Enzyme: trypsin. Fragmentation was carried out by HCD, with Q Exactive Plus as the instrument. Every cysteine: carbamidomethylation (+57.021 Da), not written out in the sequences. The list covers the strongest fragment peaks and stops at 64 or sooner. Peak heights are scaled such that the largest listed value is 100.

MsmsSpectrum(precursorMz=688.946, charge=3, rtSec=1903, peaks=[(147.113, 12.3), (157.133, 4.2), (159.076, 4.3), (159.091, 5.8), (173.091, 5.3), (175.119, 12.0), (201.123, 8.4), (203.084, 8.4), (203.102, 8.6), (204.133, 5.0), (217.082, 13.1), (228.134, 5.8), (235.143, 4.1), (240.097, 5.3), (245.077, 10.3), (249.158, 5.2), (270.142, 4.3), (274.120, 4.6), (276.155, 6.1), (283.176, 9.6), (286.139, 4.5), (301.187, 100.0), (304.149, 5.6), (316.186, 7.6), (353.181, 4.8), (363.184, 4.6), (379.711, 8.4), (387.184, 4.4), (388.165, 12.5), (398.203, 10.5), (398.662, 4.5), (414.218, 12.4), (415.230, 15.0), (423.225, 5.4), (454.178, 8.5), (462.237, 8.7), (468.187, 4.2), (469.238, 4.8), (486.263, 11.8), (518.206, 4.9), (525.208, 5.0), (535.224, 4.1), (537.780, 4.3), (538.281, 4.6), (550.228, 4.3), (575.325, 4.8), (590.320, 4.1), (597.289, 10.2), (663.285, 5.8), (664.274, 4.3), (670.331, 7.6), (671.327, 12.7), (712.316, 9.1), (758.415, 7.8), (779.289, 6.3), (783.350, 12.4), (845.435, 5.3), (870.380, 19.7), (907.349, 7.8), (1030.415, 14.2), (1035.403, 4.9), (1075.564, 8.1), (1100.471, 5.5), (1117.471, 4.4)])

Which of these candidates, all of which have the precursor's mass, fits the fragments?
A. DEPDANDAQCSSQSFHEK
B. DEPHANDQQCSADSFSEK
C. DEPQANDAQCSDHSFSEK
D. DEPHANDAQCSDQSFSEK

B, i.e. DEPHANDQQCSADSFSEK. The counts of b and y ions that match are 3 for A, 17 for B, 5 for C and 9 for D.

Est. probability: 0.99
Fragment matches: y1 147.113, y3-H2O++ 173.091, a2 217.082, b4++ 240.097, b2 245.077, y2 276.155, y3 363.184, b8++ 454.178, b9++ 518.206, internal PHAND 535.224, b5 550.228, y5 597.289, internal PHANDQ 663.285, b6 664.274, y6 712.316, b7 779.289, y7 783.350, y8 870.380, b8 907.349, y9 1030.415, b9 1035.403